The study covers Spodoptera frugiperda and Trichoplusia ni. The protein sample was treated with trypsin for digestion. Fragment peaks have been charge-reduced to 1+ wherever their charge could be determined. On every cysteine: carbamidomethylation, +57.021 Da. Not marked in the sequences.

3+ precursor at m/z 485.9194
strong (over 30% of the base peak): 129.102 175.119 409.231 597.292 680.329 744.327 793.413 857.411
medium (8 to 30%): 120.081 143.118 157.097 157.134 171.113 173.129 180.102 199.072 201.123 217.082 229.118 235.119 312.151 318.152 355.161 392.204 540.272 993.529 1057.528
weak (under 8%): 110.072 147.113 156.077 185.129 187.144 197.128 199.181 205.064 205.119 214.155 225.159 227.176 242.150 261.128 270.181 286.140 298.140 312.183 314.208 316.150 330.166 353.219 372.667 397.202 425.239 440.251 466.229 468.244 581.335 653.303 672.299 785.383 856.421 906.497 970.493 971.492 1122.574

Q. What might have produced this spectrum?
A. LGVESIIM(+15.99)GMPHR [99%]

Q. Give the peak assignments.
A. y1 = 175.119 | y3 = 409.231 | y3^2 = 205.119 | y4 = 540.272 | y5 = 597.292 | y6 = 744.327 | y6^2 = 372.667 | y7 = 857.411 | y8 = 970.493 | y9 = 1057.528 | b2 = 171.113 | b3 = 270.181 | y3-17 = 392.204 | y6-64 = 680.329 | y7-64 = 793.413 | y8-64 = 906.497 | y9-64 = 993.529 | y10-64 = 1122.574 | b5-18 = 468.244 | b6-18 = 581.335 | a2 = 143.118 | int(GV-28) = 129.102 | int(GV) = 157.097 | int(SI-28) = 173.129 | int(ES-18) = 199.072 | int(II-28) = 199.181 | int(SI) = 201.123 | int(M(+15.99)G) = 205.064 | int(ES) = 217.082 | int(II) = 227.176 | int(VE) = 229.118 | int(PH) = 235.119 | int(IM(+15.99)) = 261.128 | int(GVE) = 286.140 | int(VES-18) = 298.140 | int(SII) = 314.208 | int(VES) = 316.150 | int(ESI) = 330.166 | imm. H = 110.072 | y8 isotope = 971.492

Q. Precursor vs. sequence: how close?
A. m/z (calc) = 485.9197; error = -0.7 ppm.

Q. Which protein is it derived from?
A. 2-oxoglutarate dehydrogenase, mitochondrial (LOC118281649, A0A9R0F0T0, Spodoptera frugiperda), residues 314 to 326; the same sequence is also encoded elsewhere (other genes: 3).